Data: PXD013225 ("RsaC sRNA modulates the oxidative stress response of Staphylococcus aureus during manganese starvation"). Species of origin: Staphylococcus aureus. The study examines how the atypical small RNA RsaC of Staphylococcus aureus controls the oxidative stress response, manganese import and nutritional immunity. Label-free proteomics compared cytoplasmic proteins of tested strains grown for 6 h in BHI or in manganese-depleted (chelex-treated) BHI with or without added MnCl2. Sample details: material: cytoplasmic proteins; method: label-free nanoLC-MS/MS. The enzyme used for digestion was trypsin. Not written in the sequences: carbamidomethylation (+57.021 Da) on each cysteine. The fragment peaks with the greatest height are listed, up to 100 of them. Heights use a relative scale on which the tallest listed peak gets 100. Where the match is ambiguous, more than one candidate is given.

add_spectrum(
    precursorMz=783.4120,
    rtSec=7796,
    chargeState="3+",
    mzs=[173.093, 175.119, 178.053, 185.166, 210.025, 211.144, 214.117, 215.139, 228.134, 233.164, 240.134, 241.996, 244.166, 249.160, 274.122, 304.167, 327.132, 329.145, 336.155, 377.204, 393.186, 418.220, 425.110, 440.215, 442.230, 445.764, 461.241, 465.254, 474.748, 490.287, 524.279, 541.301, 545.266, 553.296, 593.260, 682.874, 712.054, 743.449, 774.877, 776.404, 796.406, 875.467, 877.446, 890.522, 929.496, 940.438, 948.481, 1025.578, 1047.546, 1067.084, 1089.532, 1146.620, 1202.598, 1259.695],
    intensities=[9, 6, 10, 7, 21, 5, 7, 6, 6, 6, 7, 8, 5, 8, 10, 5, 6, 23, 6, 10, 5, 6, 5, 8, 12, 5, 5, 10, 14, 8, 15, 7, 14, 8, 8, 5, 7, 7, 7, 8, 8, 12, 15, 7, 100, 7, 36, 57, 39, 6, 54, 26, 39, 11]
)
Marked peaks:
173.09  b2
215.14  LT internal
228.13  GVA internal
274.12  IC internal
327.13  PND internal
336.16  b3
377.20  y3
440.22  PNDL internal
465.25  y8 2+
474.75  b9 2+
490.29  y4
524.28  b10 2+
545.27  y9 2+
553.30  PNDLL internal
593.26  b5
877.45  b8
929.50  y8
948.48  b9
1047.55  b10
1089.53  y9
1146.62  b11
1202.60  y10
1259.70  b12
What it could be:
#1 TAYEQKGVAVVICPNDLLTEK, probability 0.99
PTMs: only the fixed ones | Chemical formula: C103H170N26O34S | Monoisotopic mass: 2347.2093 Da | Explained intensity: 61% | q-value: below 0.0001 | Observed mass: 2347.214 Da